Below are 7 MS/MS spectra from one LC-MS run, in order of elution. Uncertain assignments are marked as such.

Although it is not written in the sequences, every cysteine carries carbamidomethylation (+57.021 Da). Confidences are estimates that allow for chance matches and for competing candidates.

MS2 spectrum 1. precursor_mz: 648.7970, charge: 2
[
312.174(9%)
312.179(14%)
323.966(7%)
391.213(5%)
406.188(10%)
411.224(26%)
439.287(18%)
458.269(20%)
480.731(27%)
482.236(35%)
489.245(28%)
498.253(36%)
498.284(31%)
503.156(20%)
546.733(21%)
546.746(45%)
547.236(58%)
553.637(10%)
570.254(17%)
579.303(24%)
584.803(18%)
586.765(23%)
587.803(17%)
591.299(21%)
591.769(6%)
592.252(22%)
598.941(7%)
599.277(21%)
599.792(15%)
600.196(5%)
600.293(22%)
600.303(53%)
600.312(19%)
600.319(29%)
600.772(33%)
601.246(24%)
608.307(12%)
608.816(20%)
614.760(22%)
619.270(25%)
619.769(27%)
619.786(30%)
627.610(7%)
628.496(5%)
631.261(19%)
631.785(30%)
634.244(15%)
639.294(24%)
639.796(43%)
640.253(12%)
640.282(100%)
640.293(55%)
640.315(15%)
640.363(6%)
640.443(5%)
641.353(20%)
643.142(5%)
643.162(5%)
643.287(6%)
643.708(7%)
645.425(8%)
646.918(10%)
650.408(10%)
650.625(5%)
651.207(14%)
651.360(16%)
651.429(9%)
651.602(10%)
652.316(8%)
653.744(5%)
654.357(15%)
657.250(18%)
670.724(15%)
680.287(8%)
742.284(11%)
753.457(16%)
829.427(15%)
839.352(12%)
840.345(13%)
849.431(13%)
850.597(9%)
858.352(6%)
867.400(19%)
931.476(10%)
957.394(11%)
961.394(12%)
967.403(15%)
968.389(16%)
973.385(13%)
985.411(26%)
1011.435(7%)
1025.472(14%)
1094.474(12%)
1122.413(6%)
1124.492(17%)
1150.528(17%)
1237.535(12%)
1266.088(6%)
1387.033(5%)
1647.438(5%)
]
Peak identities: none made
Suggested sequence: no peptide assigned

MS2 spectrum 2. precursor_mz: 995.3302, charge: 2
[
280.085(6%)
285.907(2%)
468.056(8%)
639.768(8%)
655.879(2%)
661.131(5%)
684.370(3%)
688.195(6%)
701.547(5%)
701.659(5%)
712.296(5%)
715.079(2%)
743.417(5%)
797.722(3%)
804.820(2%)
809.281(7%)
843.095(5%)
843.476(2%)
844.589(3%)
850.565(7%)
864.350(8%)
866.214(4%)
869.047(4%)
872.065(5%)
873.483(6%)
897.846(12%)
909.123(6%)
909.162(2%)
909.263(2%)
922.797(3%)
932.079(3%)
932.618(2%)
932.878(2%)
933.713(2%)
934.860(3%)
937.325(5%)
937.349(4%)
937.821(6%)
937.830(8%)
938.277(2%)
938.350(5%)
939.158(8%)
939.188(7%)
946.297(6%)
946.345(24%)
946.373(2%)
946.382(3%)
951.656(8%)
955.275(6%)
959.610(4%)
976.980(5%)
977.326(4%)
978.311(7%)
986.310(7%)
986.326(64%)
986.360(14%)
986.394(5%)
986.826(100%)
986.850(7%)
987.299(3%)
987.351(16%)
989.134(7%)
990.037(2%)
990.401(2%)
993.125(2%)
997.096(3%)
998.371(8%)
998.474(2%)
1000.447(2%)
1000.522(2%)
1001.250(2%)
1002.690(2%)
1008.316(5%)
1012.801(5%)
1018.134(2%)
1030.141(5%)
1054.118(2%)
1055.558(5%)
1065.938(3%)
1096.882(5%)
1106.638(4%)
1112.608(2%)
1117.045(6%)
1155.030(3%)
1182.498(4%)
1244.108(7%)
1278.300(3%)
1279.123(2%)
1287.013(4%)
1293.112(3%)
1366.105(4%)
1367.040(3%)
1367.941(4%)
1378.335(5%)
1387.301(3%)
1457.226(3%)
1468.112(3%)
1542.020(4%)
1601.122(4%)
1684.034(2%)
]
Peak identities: 946.345: precursor-H3PO4++ | 986.326: precursor-H2O++ | 986.394: y8 | 986.826: precursor-NH3++
Suggested sequence: M[Oxidation]EEGGSDS[Phospho]DSSEEEYSR (prob. 0.25) / M[Oxidation]EEGGS[Phospho]DSDSSEEEYSR (prob. 0.10) / M[Oxidation]EEGGSDSDSSEEEYS[Phospho]R (prob. 0.05) / something unlisted (prob. 0.60)

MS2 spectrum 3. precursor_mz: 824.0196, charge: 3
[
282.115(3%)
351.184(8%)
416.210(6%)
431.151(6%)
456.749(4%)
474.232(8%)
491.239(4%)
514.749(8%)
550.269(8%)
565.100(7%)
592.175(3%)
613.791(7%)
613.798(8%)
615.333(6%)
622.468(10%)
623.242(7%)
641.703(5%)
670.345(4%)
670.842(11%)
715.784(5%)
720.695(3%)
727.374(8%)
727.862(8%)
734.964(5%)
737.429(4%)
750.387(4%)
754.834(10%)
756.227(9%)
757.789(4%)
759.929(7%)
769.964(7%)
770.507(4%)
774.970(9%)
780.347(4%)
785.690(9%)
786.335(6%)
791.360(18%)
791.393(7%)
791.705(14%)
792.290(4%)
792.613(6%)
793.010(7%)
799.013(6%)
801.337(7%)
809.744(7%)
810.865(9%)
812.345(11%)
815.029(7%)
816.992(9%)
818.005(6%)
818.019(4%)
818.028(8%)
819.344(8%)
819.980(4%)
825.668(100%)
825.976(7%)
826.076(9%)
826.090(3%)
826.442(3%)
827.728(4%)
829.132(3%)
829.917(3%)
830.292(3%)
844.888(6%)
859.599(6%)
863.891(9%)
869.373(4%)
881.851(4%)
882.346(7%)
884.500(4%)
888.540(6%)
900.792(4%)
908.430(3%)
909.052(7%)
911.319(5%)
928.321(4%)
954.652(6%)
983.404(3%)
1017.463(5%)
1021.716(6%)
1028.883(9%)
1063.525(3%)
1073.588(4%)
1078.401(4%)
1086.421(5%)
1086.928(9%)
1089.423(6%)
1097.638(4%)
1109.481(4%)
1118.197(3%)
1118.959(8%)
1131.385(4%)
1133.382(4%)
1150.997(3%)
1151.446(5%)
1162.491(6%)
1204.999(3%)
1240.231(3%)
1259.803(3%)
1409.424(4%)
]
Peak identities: none made
Suggested sequence: unknown

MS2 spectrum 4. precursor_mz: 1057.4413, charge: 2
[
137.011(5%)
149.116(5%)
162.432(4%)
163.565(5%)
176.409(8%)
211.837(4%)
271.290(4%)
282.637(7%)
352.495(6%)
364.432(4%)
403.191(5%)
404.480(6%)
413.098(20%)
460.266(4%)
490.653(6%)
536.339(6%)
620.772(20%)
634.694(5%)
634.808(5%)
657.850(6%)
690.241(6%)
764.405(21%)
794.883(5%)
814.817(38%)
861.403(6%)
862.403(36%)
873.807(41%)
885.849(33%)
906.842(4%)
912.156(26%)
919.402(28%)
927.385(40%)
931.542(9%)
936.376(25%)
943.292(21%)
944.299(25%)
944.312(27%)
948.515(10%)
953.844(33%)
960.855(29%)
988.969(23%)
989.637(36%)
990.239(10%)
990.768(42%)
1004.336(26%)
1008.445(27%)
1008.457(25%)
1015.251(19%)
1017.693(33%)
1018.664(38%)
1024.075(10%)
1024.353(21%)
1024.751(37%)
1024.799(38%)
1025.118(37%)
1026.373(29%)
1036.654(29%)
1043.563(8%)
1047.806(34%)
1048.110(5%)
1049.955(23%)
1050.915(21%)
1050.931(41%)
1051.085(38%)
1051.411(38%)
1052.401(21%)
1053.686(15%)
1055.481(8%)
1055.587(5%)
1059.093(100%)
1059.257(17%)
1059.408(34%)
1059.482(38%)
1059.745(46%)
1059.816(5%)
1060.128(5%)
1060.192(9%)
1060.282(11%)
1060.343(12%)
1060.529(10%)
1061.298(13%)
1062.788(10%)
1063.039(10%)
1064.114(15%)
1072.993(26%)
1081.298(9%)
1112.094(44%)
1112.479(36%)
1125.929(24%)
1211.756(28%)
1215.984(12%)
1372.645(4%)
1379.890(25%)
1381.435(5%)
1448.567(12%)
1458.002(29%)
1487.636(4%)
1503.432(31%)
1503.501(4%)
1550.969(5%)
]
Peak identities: none made
Suggested sequence: none found

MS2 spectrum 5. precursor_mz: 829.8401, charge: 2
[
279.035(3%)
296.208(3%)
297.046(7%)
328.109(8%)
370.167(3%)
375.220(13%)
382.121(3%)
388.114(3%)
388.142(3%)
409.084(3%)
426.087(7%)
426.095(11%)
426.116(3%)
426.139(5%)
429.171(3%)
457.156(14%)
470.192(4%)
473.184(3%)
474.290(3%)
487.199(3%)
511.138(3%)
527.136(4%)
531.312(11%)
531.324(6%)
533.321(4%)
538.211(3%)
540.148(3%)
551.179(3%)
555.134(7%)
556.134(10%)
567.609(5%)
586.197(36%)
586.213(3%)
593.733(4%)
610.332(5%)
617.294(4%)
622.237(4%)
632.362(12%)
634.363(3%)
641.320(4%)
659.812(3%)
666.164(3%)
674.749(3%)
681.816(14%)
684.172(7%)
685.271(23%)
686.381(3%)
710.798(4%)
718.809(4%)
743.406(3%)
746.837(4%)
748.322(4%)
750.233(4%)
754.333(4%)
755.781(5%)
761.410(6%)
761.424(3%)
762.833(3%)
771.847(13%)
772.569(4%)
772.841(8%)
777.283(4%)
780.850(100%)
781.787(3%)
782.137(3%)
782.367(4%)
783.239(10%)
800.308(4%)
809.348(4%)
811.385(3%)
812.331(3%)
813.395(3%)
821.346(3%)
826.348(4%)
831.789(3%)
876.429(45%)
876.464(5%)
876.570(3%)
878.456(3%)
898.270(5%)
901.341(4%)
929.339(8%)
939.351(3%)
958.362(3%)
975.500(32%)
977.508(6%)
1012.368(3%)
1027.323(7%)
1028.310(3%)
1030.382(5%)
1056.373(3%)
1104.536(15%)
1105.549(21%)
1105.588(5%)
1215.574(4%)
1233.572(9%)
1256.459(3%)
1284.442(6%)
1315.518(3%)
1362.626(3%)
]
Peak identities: none made
Suggested sequence: not identified

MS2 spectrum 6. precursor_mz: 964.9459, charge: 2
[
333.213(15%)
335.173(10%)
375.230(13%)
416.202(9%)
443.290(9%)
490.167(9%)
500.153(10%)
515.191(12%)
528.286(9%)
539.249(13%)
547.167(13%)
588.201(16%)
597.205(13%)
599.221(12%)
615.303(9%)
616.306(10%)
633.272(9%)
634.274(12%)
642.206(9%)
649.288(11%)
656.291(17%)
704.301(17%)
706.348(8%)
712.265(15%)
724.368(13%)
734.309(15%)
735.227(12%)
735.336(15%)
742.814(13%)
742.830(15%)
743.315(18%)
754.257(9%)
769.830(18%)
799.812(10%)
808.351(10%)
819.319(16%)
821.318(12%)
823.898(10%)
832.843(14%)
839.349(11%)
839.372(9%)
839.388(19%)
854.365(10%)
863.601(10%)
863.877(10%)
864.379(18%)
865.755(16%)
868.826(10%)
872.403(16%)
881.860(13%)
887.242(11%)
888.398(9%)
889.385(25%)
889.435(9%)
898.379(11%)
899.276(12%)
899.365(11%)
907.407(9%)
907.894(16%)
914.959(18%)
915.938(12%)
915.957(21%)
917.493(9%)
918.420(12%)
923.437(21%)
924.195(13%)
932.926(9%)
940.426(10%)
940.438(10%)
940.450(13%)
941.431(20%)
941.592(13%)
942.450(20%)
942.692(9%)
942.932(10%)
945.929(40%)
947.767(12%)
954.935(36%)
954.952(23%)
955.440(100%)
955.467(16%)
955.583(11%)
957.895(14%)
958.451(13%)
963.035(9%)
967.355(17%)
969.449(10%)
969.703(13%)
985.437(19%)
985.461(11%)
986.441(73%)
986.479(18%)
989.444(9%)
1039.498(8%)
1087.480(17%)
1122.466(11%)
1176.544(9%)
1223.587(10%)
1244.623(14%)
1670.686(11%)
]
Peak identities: none made
Suggested sequence: not identified

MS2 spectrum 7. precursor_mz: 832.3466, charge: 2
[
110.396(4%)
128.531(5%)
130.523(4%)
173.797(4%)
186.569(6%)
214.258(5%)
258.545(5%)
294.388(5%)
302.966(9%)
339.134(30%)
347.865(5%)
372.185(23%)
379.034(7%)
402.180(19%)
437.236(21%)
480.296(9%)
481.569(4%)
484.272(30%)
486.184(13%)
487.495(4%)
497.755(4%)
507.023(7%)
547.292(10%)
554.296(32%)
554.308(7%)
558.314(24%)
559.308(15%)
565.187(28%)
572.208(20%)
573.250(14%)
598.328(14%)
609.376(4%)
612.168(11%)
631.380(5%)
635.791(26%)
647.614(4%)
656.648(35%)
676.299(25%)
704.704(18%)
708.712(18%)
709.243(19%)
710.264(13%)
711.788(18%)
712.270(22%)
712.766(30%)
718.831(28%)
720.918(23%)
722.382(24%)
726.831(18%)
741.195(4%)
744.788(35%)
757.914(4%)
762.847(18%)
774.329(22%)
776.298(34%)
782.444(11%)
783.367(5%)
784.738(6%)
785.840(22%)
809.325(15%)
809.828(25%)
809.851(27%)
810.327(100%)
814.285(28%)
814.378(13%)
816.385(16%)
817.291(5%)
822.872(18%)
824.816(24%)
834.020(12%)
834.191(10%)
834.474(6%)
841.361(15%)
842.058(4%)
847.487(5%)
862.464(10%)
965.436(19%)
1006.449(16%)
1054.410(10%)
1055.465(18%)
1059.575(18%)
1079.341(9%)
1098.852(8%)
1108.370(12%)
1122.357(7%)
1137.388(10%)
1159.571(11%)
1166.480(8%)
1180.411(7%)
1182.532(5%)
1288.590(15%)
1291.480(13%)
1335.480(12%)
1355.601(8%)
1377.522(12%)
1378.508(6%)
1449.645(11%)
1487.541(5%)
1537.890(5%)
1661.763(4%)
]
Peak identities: none made
Suggested sequence: unknown

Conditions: Biological source: Homo sapiens. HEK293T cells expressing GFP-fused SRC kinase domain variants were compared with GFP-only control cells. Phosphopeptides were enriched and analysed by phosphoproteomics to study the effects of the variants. Recorded for this sample: strain: HEK293T; material: cell lysate; extract: TiO2 phosphopeptide enrichment. The sample was digested using trypsin.